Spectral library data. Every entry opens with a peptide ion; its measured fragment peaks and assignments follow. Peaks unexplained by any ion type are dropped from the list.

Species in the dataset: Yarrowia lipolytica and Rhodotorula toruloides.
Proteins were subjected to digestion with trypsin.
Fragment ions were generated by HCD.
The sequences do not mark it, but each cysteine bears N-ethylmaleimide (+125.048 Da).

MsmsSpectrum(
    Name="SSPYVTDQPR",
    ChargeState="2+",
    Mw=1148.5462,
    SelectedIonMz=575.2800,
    MZ=[147.075, 175.071, 175.118, 233.127, 261.122, 272.168, 360.191, 400.229, 435.188, 488.248, 515.256, 616.305, 715.372, 878.430, 975.495],
    y=[37, 77, 48, 307, 266, 53, 76, 148, 57, 1000, 104, 551, 627, 263, 181],
    ion=["a2", "b2", "y1", "internal PY-CO", "internal PY", "y2", "internal PYV", "y3", "b4", "y8^2", "y4", "y5", "y6", "y7", "y8"]
)
Posterior probability: 0.99

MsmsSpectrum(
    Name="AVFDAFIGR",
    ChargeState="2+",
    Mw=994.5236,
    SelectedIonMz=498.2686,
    MZ=[120.080, 143.117, 171.112, 175.118, 232.139, 235.107, 247.142, 263.101, 334.138, 345.223, 413.217, 492.292, 563.329, 678.356, 825.425],
    y=[233, 583, 226, 22, 65, 91, 27, 120, 56, 86, 98, 185, 354, 419, 1000],
    ion=["imm(F)", "a2", "b2", "y1", "y2", "internal FD-CO", "internal VF", "internal FD", "internal FDA", "y3", "y7^2", "y4", "y5", "y6", "y7"]
)
Posterior probability: 0.99

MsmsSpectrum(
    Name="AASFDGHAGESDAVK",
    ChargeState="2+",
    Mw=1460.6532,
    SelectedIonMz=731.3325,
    MZ=[120.080, 129.102, 130.085, 143.081, 147.112, 317.215, 543.246, 616.781, 660.296, 705.341, 722.329, 776.384, 913.439, 970.457, 1085.482, 1145.427, 1216.481, 1232.540, 1315.560, 1319.600],
    y=[161, 430, 219, 337, 600, 294, 576, 778, 994, 389, 892, 424, 297, 404, 1000, 250, 358, 232, 343, 269],
    ion=["imm(F)", "y1-H2O", "y1-NH3", "b2", "y1", "y3", "y11^2", "y12^2", "y13^2", "y7", "precursor-H2O^2", "y8", "y9", "y10", "y11", "b12", "b13", "y12", "b14", "y13"]
)
Posterior probability: 0.99